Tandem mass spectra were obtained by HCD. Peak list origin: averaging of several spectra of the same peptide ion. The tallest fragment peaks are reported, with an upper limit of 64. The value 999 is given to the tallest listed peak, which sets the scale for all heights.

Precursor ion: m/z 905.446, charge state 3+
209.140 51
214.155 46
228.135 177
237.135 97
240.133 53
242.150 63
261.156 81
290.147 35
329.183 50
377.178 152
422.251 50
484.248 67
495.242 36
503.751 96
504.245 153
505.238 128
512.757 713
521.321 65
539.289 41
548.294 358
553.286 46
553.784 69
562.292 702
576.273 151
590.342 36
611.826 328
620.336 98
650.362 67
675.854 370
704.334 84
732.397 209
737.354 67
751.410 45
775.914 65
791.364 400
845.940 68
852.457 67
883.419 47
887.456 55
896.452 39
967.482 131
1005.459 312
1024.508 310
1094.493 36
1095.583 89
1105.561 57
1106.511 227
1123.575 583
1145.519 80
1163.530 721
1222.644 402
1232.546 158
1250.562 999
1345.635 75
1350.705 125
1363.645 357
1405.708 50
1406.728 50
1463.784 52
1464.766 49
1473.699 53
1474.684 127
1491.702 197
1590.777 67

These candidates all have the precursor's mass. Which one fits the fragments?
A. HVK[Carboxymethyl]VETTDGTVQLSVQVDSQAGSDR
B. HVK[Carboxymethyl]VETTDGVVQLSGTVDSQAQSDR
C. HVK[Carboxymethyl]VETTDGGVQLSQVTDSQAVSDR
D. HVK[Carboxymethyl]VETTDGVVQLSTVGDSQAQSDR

HVK[Carboxymethyl]VETTDGVVQLSGTVDSQAQSDR (B). Matched b and y ions by option: 5 for A, 16 for B, 4 for C and 14 for D.

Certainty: almost certain, 99%
Fragment assignments: 1250.562 [y12] | 1163.530 [y11] | 791.364 [y7] | 1363.645 [y13] | 1005.459 [y9] | 1106.511 [y10] | 1491.702 [y14] | 228.135 [int VQ] | 1232.546 [y12-H2O] | 504.245 [b9-H2O++] | 377.178 [y3] | 576.273 [y5] | 505.238 [y4] | 1474.684 [y14-NH3] | 237.135 [b2] | 704.334 [y6] | 1145.519 [y11-H2O] | 1345.635 [y13-H2O] | 553.784 [b10-H2O++] | 1590.777 [y15] | 737.354 [y14-H2O++] | 242.150 [int QL] | 1105.561 [b21++] | 1473.699 [y14-H2O] | 209.140 [a2] | 329.183 [int QLS] | 1464.766 [b13] | 214.155 [int QL-CO] | 290.147 [y2]